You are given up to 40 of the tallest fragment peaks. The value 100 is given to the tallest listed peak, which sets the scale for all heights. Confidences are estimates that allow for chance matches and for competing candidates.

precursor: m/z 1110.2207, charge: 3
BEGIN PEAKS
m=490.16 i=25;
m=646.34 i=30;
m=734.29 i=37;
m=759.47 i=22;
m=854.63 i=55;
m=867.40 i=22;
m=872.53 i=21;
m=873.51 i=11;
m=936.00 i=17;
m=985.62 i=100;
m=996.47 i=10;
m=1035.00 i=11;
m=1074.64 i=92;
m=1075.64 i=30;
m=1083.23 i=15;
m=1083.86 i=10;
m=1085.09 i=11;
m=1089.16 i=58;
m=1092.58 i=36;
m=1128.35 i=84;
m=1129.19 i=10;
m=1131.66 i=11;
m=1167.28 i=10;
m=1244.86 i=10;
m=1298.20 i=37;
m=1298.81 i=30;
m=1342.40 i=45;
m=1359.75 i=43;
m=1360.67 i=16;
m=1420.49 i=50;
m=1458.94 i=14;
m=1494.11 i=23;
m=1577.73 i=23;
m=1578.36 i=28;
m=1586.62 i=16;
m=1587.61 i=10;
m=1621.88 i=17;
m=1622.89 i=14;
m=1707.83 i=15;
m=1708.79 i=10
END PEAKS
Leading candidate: [+229.1629]-ITSDLLSN[+0.9840]GIDVYPQK[+229.1629]EFDEDAEDR
P(correct): 98%
Modified residues: a TMT 6/10/11-plex tag on the N-terminus, deamidation on N8 and a TMT 6/10/11-plex tag on K16
Error: +0.1 ppm
Intensity explained: 76%
Cleavages seen: 13 of 24
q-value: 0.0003
Matched peaks:
BEGIN PEAKS
m=490.16 i=25 (y4);
m=646.34 i=30 (b4);
m=734.29 i=37 (y6);
m=759.47 i=22 (b5);
m=854.63 i=55 (y12++);
m=867.40 i=22 (?);
m=872.53 i=21 (b6);
m=873.51 i=11 (b6 isotope);
m=936.00 i=17 (y13++);
m=985.62 i=100 (y14++);
m=996.47 i=10 (y8);
m=1035.00 i=11 (?);
m=1074.64 i=92 (b8);
m=1075.64 i=30 (b8 isotope);
m=1083.23 i=15 (?);
m=1083.86 i=10 (?);
m=1085.09 i=11 (?);
m=1089.16 i=58 (?);
m=1092.58 i=36 (?);
m=1128.35 i=84 (y17++);
m=1129.19 i=10 (?);
m=1131.66 i=11 (b9);
m=1167.28 i=10 (b17++);
m=1244.86 i=10 (?);
m=1298.20 i=37 (b19++);
m=1298.81 i=30 (?);
m=1342.40 i=45 (y21++);
m=1359.75 i=43 (b11);
m=1360.67 i=16 (b11 isotope);
m=1420.49 i=50 (b21++);
m=1458.94 i=14 (b12);
m=1494.11 i=23 (y24++);
m=1577.73 i=23 (b24++);
m=1578.36 i=28 (?);
m=1586.62 i=16 (?);
m=1587.61 i=10 (?);
m=1621.88 i=17 (b13);
m=1622.89 i=14 (b13 isotope);
m=1707.83 i=15 (y12);
m=1708.79 i=10 (y12 isotope)
END PEAKS

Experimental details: Derived from Rattus norvegicus. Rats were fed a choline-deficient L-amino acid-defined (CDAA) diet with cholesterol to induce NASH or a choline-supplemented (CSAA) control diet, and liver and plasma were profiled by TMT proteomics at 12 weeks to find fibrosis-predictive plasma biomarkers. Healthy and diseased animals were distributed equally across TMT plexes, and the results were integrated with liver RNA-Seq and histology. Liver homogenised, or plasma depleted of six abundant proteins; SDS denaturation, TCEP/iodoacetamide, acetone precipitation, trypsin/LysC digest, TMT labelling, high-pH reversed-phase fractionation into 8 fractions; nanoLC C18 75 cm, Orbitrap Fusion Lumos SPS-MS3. Recorded for this sample: strain: Han Wistar (RjHan:WI); time: 12 weeks on diet; diet: CDAA and CSAA animals mixed in one TMT plex. Protein digestion was performed with trypsin. Fragmentation was carried out by CID, with Orbitrap Fusion Lumos as the instrument. Fragment tolerance: 0.5 m/z.